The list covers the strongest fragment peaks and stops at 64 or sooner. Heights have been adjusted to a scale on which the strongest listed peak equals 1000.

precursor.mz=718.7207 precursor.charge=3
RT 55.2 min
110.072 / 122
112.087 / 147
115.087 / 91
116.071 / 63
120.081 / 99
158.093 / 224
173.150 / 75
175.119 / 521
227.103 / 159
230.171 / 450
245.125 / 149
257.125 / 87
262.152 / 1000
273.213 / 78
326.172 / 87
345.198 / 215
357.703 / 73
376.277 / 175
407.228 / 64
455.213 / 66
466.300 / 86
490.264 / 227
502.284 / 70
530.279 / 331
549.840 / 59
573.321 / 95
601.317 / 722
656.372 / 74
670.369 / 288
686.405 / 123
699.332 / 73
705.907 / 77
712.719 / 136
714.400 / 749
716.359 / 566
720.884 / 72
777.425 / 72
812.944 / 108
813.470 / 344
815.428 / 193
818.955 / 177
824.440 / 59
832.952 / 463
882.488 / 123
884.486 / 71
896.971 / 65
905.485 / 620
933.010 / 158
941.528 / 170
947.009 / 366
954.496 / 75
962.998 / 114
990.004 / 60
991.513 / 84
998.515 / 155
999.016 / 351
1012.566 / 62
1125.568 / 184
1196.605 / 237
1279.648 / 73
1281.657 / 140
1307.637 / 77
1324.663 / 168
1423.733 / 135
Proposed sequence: [TMT6plex]-DGQALVQAGNRVPEVESR
Confidence in the match: firm
PTMs: a TMT 6/10/11-plex tag on the N-terminus
Formula: C87[13C]4H153N28[15N]O31
Share of listed intensity explained: 79%
Backbone bonds with an ion: 13 of 17
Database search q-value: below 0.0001
Protein match: Karst, isoform E (kst, A8JNJ6)
Annotated peaks:
110.072 / 122 "n/a"
112.087 / 147 "imm(R-NH3)"
115.087 / 91 "n/a"
116.071 / 63 "n/a"
120.081 / 99 "n/a"
158.093 / 224 "y1-NH3+"
173.150 / 75 "n/a"
175.119 / 521 "y1+"
227.103 / 159 "int PE"
230.171 / 450 "whole tag"
245.125 / 149 "y2-NH3+"
257.125 / 87 "int GQA"
262.152 / 1000 "y2+"
273.213 / 78 "n/a"
326.172 / 87 "int VPE"
345.198 / 215 "b1+"
357.703 / 73 "n/a"
376.277 / 175 "n/a"
407.228 / 64 "n/a"
455.213 / 66 "int PEVE"
466.300 / 86 "n/a"
490.264 / 227 "y4+"
502.284 / 70 "a3+"
530.279 / 331 "b3+"
549.840 / 59 "n/a"
573.321 / 95 "a4+"
601.317 / 722 "b4+"
656.372 / 74 "n/a"
670.369 / 288 "b11++"
686.405 / 123 "a5+"
699.332 / 73 "y6-NH3+"
705.907 / 77 "n/a"
712.719 / 136 "p-H2O+++"
714.400 / 749 "b5+"
716.359 / 566 "y6+"
720.884 / 72 "y13++"
777.425 / 72 "y14++"
812.944 / 108 "y15++"
813.470 / 344 "b6+"
815.428 / 193 "y7+"
818.955 / 177 "n/a"
824.440 / 59 "b14-NH3++"
832.952 / 463 "b14++"
882.488 / 123 "b15++"
884.486 / 71 "n/a"
896.971 / 65 "y17-NH3++"
905.485 / 620 "y17++"
933.010 / 158 "n/a"
941.528 / 170 "b7+"
947.009 / 366 "b16++"
954.496 / 75 "y8-NH3+"
962.998 / 114 "n/a"
990.004 / 60 "n/a"
991.513 / 84 "n/a"
998.515 / 155 "n/a"
999.016 / 351 "n/a"
1012.566 / 62 "b8+"
1125.568 / 184 "y10-NH3+"
1196.605 / 237 "y11-NH3+"
1279.648 / 73 "n/a"
1281.657 / 140 "n/a"
1307.637 / 77 "n/a"
1324.663 / 168 "y12-NH3+"
1423.733 / 135 "y13-NH3+"

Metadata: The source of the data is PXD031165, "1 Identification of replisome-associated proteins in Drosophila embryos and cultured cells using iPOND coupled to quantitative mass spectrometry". Sample organism: Drosophila melanogaster. Conditions of this sample: extract: iPOND streptavidin pull-down of EdU-labelled nascent chromatin; multiplexed conditions: EdU pulse and thymidine chase replicates. The peptides result from digestion with trypsin. Spectra were acquired by HCD fragmentation.